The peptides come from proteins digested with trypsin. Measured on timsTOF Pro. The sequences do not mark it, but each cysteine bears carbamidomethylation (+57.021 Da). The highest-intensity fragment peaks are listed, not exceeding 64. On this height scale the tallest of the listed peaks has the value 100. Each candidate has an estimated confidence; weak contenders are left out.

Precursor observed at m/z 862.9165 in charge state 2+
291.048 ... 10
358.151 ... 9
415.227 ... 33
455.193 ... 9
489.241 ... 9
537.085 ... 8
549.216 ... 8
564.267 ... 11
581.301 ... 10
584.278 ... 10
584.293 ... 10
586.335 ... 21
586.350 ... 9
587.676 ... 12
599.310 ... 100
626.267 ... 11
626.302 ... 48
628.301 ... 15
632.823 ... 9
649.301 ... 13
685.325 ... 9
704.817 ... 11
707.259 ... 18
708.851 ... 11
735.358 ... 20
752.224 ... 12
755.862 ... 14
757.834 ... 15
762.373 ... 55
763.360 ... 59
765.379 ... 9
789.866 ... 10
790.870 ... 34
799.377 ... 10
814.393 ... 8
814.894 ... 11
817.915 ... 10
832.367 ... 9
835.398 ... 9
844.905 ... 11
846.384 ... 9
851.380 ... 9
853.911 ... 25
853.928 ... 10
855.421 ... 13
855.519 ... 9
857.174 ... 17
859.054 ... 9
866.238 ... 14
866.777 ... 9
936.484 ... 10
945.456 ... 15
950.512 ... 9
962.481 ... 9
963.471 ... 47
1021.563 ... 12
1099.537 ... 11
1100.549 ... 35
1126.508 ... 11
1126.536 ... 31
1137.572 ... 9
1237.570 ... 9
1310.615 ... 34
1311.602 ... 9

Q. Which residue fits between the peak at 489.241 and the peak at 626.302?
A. A residue mass of 137.059, that of histidine (H), matches the observed gap of 137.061.

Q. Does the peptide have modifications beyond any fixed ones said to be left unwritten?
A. No, none.

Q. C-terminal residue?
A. K, that is, lysine.

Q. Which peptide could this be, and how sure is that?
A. SKCLHHSIYPSPGNK (very high, 99%)

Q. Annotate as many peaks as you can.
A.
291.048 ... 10 [none]
358.151 ... 9 [b3-H2O]
415.227 ... 33 [y4]
455.193 ... 9 [none]
489.241 ... 9 [b4]
537.085 ... 8 [none]
549.216 ... 8 [none]
564.267 ... 11 [none]
581.301 ... 10 [y6-H2O]
584.278 ... 10 [none]
584.293 ... 10 [none]
586.335 ... 21 [none]
586.350 ... 9 [none]
587.676 ... 12 [none]
599.310 ... 100 [y6]
626.267 ... 11 [none]
626.302 ... 48 [b5]
628.301 ... 15 [none]
632.823 ... 9 [none]
649.301 ... 13 [none]
685.325 ... 9 [none]
704.817 ... 11 [none]
707.259 ... 18 [none]
708.851 ... 11 [none]
735.358 ... 20 [none]
752.224 ... 12 [none]
755.862 ... 14 [none]
757.834 ... 15 [none]
762.373 ... 55 [y7]
763.360 ... 59 [b6]
765.379 ... 9 [none]
789.866 ... 10 [b14^2]
790.870 ... 34 [none]
799.377 ... 10 [none]
814.393 ... 8 [none]
814.894 ... 11 [none]
817.915 ... 10 [none]
832.367 ... 9 [b7-H2O]
835.398 ... 9 [none]
844.905 ... 11 [none]
846.384 ... 9 [none]
851.380 ... 9 [none]
853.911 ... 25 [none]
853.928 ... 10 [precursor-H2O^2]
855.421 ... 13 [none]
855.519 ... 9 [none]
857.174 ... 17 [none]
859.054 ... 9 [none]
866.238 ... 14 [none]
866.777 ... 9 [none]
936.484 ... 10 [none]
945.456 ... 15 [b8-H2O]
950.512 ... 9 [none]
962.481 ... 9 [y9]
963.471 ... 47 [b8]
1021.563 ... 12 [none]
1099.537 ... 11 [y10]
1100.549 ... 35 [none]
1126.508 ... 11 [none]
1126.536 ... 31 [b9]
1137.572 ... 9 [none]
1237.570 ... 9 [none]
1310.615 ... 34 [b11]
1311.602 ... 9 [none]

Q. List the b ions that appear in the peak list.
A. b4, b5, b6, b8, b9, b11 and b14.

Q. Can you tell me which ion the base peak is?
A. It is y6 at m/z 599.310: the last 6 residues (PSPGNK), charge 1+.

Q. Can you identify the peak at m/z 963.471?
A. It is b8 at m/z 963.471: the first 8 residues (SKCLHHSI), charge 1+.

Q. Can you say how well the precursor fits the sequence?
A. A theoretical m/z of 862.9305 puts the error at -16.2 ppm.